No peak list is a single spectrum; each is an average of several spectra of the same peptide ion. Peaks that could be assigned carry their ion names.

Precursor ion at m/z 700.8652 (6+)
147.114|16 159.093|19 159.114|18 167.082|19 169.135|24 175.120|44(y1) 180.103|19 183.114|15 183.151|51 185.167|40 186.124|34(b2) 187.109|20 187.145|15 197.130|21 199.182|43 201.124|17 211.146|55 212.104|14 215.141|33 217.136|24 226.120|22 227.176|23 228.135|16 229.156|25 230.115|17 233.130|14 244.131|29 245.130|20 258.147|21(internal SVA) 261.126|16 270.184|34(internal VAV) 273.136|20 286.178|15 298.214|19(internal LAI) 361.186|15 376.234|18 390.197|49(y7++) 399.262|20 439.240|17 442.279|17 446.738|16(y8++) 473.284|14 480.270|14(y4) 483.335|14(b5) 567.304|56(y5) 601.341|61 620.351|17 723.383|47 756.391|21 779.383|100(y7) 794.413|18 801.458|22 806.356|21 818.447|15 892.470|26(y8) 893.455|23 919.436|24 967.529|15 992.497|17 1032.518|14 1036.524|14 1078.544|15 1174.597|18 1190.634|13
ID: GKLAIVIDDFGYRPHN[Deamidated]EN[Deamidated]QVLAMPSAISVAVLPDSPHAR
Confidence in the match: 60%

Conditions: The sample material stems from Escherichia coli. The fragments were produced by HCD.